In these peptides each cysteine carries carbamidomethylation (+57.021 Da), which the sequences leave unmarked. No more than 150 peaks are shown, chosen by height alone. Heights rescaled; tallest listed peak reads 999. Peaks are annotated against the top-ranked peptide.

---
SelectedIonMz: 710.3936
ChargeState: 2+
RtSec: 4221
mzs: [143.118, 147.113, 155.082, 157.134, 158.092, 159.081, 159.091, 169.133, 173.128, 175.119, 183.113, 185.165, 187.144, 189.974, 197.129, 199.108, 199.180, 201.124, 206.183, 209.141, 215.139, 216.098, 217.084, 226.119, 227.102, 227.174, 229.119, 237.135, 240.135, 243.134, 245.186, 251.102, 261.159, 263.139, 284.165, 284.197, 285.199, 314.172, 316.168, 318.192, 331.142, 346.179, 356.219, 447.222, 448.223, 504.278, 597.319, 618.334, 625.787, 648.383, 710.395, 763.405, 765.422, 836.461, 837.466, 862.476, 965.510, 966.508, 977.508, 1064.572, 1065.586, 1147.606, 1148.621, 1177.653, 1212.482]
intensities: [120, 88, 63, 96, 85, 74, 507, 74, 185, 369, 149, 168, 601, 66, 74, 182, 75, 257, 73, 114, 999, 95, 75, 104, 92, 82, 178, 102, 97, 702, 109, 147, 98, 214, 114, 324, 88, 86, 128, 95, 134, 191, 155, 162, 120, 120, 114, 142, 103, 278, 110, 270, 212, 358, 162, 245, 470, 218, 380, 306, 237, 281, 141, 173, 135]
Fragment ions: 215.14 (a2), 243.13 (b2), 965.51 (y8), 175.12 (y1), 836.46 (y7), 1064.57 (y9), 966.51 (y8 M+1), 765.42 (y6), 1177.65 (y10), 837.47 (y7 M+1), 447.22 (internal-VEAF), 356.22 (b3), 710.40 (parent²⁺), 158.09 (y1-NH3)
Putative peptide: LEIVEAFTQTIR
Est. probability: 0.99
Modified residues: none
Calculated mass: 1418.7769 Da
Error: -3.0 ppm
Explained intensity: 36%
Protein's organism: Madurella mycetomatis
Termini: one end was not made by the enzyme

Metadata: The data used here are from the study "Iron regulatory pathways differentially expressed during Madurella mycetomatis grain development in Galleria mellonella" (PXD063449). organism=Madurella mycetomatis. Experimental condition: strain: MM55; material: mycelia; treatment: iron limitation; time: 7 days; medium: iron-deplete yeast nitrogen base with glucose and glutamine, pH 6.5; extract: SDS lysate, FASP tryptic digest. Protease used: trypsin. Setup: Q Exactive, HCD.